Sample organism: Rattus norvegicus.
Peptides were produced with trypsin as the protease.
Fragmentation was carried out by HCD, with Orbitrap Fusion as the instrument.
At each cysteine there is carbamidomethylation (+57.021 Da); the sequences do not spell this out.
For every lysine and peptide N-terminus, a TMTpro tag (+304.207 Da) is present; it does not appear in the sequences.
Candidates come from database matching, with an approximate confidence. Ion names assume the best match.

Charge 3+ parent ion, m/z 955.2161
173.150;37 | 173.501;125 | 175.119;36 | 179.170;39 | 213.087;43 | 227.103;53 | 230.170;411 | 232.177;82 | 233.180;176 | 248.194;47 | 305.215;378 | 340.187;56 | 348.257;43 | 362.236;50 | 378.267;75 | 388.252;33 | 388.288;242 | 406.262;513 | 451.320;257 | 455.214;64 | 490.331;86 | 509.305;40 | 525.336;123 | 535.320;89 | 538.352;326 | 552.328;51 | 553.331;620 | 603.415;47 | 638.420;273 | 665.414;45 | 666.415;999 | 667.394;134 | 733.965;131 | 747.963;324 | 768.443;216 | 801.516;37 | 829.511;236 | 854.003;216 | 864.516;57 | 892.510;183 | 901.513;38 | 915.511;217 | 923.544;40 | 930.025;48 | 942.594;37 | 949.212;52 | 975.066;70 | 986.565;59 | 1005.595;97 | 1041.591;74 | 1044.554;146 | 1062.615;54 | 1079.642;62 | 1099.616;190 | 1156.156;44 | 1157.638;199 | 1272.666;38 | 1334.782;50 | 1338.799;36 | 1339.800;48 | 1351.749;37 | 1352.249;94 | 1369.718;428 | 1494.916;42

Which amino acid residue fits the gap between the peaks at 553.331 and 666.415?
The distance between the peaks is 113.084, which fits the residue mass of leucine or isoleucine (L/I), 113.084.

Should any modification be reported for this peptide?
Modifications to report: none.

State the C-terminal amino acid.
The residue is lysine (K).

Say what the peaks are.
* 451.320 = y_1+ +K
* 538.352 = y_2+ +S
* 667.394 = y_3+ +E
* 768.443 = y_4+ +T
* 915.511 = y_5+ +F
* 1044.554 = y_6+ +E
* 1157.638 = y_7+ +I
* 1272.666 = y_8+ +D
* 1369.718 = y_9+ +P
* 901.513 = y_10++ +K
* 930.025 = y_11++ +G
* 986.565 = y_12++ +L
* 1099.616 = y_14++ +PE
* 1156.156 = y_15++ +L
* 406.262 = b_1+ +T
* 553.331 = b_2+ +F
* 666.415 = b_3+ +L
* 892.510 = b_5+ +PE
* 1005.595 = b_6+ +L
* 1062.615 = b_7+ +G
* 1494.916 = b_8+ +K
* 747.963 = b_8++
* 854.003 = b_10++ +PD
* 975.066 = b_12++ +IE
* 535.320 = b_2-H2O+
* 378.267 = a_1+
* 525.336 = a_2+
* 638.420 = a_3+
* 864.516 = a_5+
* 949.212 = precursor-H2O+++
* 213.087 = int(PD)
* 227.103 = int(PE)
* 340.187 = int(LPE)
* 455.214 = int(PDIE)
* 490.331 = int(GK)
* 603.415 = int(LGK)
* 829.511 = int(PELGK)
* 305.215 = tag ion

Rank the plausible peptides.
{"TFLPELGKPDIEFTESK": "near certain"}

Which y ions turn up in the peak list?
y1, y2, y3, y4, y5, y6, y7, y8, y9, y10, y11, y12, y14 and y15.

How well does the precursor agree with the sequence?
Calc. m/z 955.2140, error +2.2 ppm.

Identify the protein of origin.
Nuclear receptor co-repressor 2 (Ncor2, A0A0G2JU91), residues 90 to 106.

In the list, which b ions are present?
b1, b2, b3, b5, b6, b7, b8, b10 and b12.